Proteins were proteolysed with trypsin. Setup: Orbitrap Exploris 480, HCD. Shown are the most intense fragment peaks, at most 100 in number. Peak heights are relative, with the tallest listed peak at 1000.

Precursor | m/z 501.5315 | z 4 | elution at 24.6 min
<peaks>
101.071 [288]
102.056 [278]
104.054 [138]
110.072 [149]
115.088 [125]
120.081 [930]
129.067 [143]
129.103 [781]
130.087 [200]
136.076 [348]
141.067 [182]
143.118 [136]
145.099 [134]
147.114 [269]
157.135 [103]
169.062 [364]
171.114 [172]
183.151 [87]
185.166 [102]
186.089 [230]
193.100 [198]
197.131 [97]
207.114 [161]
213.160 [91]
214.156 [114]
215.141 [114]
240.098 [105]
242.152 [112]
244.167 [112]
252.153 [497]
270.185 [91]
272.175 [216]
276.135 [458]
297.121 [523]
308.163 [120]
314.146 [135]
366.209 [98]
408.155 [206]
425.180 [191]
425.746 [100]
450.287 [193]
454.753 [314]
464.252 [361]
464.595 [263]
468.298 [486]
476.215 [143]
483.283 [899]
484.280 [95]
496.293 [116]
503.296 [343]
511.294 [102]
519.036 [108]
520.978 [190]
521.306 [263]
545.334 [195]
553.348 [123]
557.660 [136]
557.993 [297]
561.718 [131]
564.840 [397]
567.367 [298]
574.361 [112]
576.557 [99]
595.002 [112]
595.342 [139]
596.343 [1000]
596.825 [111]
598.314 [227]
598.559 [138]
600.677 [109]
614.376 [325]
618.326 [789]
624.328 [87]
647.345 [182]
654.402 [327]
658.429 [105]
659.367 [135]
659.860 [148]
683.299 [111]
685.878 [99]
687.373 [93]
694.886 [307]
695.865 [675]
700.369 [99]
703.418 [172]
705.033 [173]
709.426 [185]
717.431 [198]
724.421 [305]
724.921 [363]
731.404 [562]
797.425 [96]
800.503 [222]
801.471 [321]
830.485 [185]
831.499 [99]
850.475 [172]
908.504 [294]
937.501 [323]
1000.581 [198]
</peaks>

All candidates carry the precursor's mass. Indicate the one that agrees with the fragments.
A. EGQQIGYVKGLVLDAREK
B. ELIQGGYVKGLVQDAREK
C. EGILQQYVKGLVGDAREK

A (EGQQIGYVKGLVLDAREK). Match counts for b and y ions: 13 for A, 6 for B and 4 for C.

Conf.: 0.99
Annotated peaks: y1 +K = 147.114; y4 +ARE = 503.296; y4++ = 252.153; y5 +D = 618.326; y6 +L = 731.404; y6++ = 366.209; y7 +V = 830.485; y9 +GL = 1000.581; y10++ +K = 564.840; y11++ +V = 614.376; y13++ +GY = 724.421; y13+++ = 483.283; y14+++ +I = 520.978; y1-H2O = 129.103; y1-NH3 = 130.087; b2-H2O = 169.062; b3-H2O = 297.121; b4-H2O = 425.180; a1 = 102.056; int(GLV) = 270.185; int(GQQ) = 314.146; imm Q = 101.071; imm Y = 136.076; y13++ M+1 = 724.921
Probable co-eluting peptide: RLPTVSFEDKLAK, charge 3, m/z 501.96; its peaks: b4 = 468.298; b5 = 567.367; y5 = 574.361; b6 = 654.402; b7 = 801.471; y7 = 850.475; y8 = 937.501